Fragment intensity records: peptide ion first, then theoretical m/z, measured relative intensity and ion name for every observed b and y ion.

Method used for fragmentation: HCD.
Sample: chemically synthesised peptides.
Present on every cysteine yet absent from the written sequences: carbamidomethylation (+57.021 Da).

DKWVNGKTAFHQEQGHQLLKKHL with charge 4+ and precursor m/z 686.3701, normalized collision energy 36
> (132.102,133) "y(1)"
> (244.129,467) "b(2)"
> (269.161,1000) "y(2)"
> (397.256,133) "y(3)"
> (430.208,333) "b(3)"
> (525.351,133) "y(4)"
> (529.277,67) "b(4)"
> (638.435,133) "y(5)"
> (738.735,133) "y(19)^3"
> (751.519,67) "y(6)"
> (771.757,133) "y(20)^3"
> (798.442,133) "y(13)^2"
> (828.436,67) "b(7)"

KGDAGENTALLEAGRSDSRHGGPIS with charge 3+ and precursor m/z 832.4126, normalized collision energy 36
> (110.071,279) "H immonium"
> (186.124,302) "b(2)"
> (301.151,535) "b(3)"
> (316.187,70) "y(3)"
> (372.188,256) "b(4)"
> (429.209,116) "b(5)"
> (558.252,163) "b(6)"
> (567.289,326) "y(6)"
> (613.305,46) "y(12)^2"
> (648.824,558) "y(13)^2"
> (672.295,70) "b(7)"
> (713.345,139) "y(14)^2"
> (723.390,70) "y(7)"
> (769.887,116) "y(15)^2"
> (773.342,93) "b(8)"
> (810.422,1000) "y(8)"
> (826.429,256) "y(16)^2"
> (843.408,186) "b(17)^2"
> (861.948,256) "y(17)^2"
> (912.472,209) "y(18)^2"
> (925.449,70) "y(9)"
> (957.464,93) "b(10)"
> (969.493,302) "y(19)^2"
> (1012.481,139) "y(10)"
> (1034.014,139) "y(20)^2"
> (1062.525,395) "y(21)^2"
> (1090.526,93) "b(22)^2"
> (1098.044,395) "y(22)^2"
> (1155.557,116) "y(23)^2"

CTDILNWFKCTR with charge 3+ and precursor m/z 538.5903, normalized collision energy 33
> (175.119,140) "y(1)"
> (262.086,210) "b(2)"
> (276.167,100) "y(2)"
> (282.650,60) "y(4)^2"
> (356.184,70) "y(5)^2"
> (377.113,200) "b(3)"
> (436.197,440) "y(3)"
> (449.224,310) "y(6)^2"
> (490.197,80) "b(4)"
> (506.245,610) "y(7)^2"
> (562.787,900) "y(8)^2"
> (564.292,670) "y(4)"
> (603.281,40) "b(5)"
> (619.329,540) "y(9)^2"
> (676.843,1000) "y(10)^2"
> (711.361,840) "y(5)"
> (717.324,40) "b(6)"
> (727.366,440) "y(11)^2"
> (897.440,410) "y(6)"
> (903.403,30) "b(7)"
> (1011.483,520) "y(7)"
> (1124.567,180) "y(8)"

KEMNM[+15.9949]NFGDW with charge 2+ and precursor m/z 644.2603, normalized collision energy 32
> (205.097,1000) "y(1)"
> (258.145,60) "b(2)"
> (320.124,463) "y(2)"
> (325.635,45) "b(5)^2"
> (377.146,30) "y(3)"
> (382.657,30) "b(6)^2"
> (389.185,90) "b(3)"
> (503.228,104) "b(4)"
> (524.214,45) "y(4)"
> (650.264,104) "b(5)"
> (764.307,224) "b(6)"
> (911.375,119) "b(7)"
> (968.396,104) "b(8)"
> (1083.423,492) "b(9)"

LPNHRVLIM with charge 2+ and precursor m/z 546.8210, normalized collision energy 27
> (150.058,203) "y(1)"
> (211.144,68) "b(2)"
> (263.142,135) "y(2)"
> (359.211,203) "b(6)^2"
> (384.731,27) "y(6)^2"
> (415.753,729) "b(7)^2"
> (441.753,122) "y(7)^2"
> (472.295,554) "b(8)^2"
> (490.279,1000) "y(8)^2"
> (618.347,41) "b(5)"
> (631.396,68) "y(5)"
> (717.415,108) "b(6)"
> (768.455,149) "y(6)"
> (830.500,203) "b(7)"
> (882.498,284) "y(7)"
> (979.551,108) "y(8)"

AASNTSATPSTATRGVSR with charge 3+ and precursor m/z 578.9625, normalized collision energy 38
> (143.081,270) "b(2)"
> (175.119,150) "y(1)"
> (230.114,80) "b(3)"
> (262.151,20) "y(2)"
> (344.156,20) "b(4)"
> (373.717,40) "y(7)^2"
> (418.241,70) "y(4)"
> (424.241,40) "y(8)^2"
> (445.204,30) "b(5)"
> (467.757,50) "y(9)^2"
> (516.283,980) "y(10)^2"
> (566.807,460) "y(11)^2"
> (602.326,630) "y(12)^2"
> (645.842,1000) "y(13)^2"
> (696.365,540) "y(14)^2"
> (753.387,190) "y(15)^2"
> (796.903,260) "y(16)^2"
> (801.374,40) "b(9)"
> (832.422,10) "y(17)^2"
> (1031.559,80) "y(10)"

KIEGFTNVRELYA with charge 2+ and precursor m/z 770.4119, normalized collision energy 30
> (242.186,188) "b(2)"
> (253.118,156) "y(2)"
> (371.229,188) "b(3)"
> (428.250,31) "b(4)"
> (575.319,94) "b(5)"
> (587.814,125) "b(10)^2"
> (644.356,313) "b(11)^2"
> (651.346,125) "y(5)"
> (676.366,31) "b(6)"
> (725.888,250) "b(12)^2"
> (750.414,94) "y(6)"
> (864.457,156) "y(7)"
> (889.478,31) "b(8)"
> (965.505,344) "y(8)"
> (1112.573,156) "y(9)"
> (1169.595,688) "y(10)"
> (1298.638,1000) "y(11)"
> (1411.722,281) "y(12)"

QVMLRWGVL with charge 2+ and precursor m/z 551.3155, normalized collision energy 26
> (132.102,490) "y(1)"
> (228.134,240) "b(2)"
> (231.170,70) "y(2)"
> (359.175,50) "b(3)"
> (436.234,60) "b(7)^2"
> (474.271,60) "y(4)"
> (485.768,110) "b(8)^2"
> (628.360,50) "b(5)"
> (630.372,270) "y(5)"
> (743.456,280) "y(6)"
> (871.461,70) "b(7)"
> (874.497,1000) "y(7)"
> (970.529,130) "b(8)"
> (973.565,120) "y(8)"

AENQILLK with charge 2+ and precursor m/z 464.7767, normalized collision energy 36
> (147.113,1000) "y(1)"
> (201.087,830) "b(2)"
> (260.197,900) "y(2)"
> (315.130,90) "b(3)"
> (373.281,980) "y(3)"
> (443.188,130) "b(4)"
> (486.365,470) "y(4)"
> (556.273,60) "b(5)"
> (614.424,140) "y(5)"
> (728.466,700) "y(6)"
> (857.509,80) "y(7)"

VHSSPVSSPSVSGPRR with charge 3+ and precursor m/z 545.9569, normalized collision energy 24
> (237.135,340) "b(2)"
> (324.167,60) "b(3)"
> (411.199,30) "b(4)"
> (613.336,200) "y(12)^2"
> (656.852,170) "y(13)^2"
> (700.368,1000) "y(14)^2"

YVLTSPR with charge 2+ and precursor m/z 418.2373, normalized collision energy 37
> (175.119,130) "y(1)"
> (263.139,110) "b(2)"
> (272.172,140) "y(2)"
> (359.204,90) "y(3)"
> (460.251,390) "y(4)"
> (573.336,1000) "y(5)"
> (672.404,160) "y(6)"

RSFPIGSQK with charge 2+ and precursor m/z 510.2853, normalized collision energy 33
> (147.113,810) "y(1)"
> (244.140,120) "b(2)"
> (244.634,340) "b(4)^2"
> (275.171,160) "y(2)"
> (301.176,80) "b(5)^2"
> (329.687,160) "b(6)^2"
> (362.203,230) "y(3)"
> (373.203,90) "b(7)^2"
> (391.209,1000) "b(3)"
> (419.225,400) "y(4)"
> (488.262,150) "b(4)"
> (532.309,60) "y(5)"
> (601.346,930) "b(5)"
> (629.362,240) "y(6)"
> (658.367,990) "b(6)"
> (745.399,830) "b(7)"
> (776.430,50) "y(7)"
> (863.462,60) "y(8)"
> (873.458,530) "b(8)"

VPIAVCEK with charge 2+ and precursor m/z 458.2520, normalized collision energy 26
> (197.128,80) "b(2)"
> (310.213,10) "b(3)"
> (381.250,20) "b(4)"
> (408.718,1000) "y(7)^2"
> (436.186,40) "y(3)"
> (535.254,70) "y(4)"
> (606.292,370) "y(5)"
> (719.376,260) "y(6)"
> (816.428,160) "y(7)"

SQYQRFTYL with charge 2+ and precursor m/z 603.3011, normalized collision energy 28
> (132.102,100) "y(1)"
> (216.098,500) "b(2)"
> (295.165,320) "y(2)"
> (379.161,50) "b(3)"
> (405.698,20) "b(6)^2"
> (456.222,70) "b(7)^2"
> (495.756,20) "y(7)^2"
> (537.754,20) "b(8)^2"
> (663.321,90) "b(5)"
> (699.382,130) "y(5)"
> (810.389,110) "b(6)"
> (827.441,250) "y(6)"
> (911.437,520) "b(7)"
> (990.504,1000) "y(7)"
> (1074.500,160) "b(8)"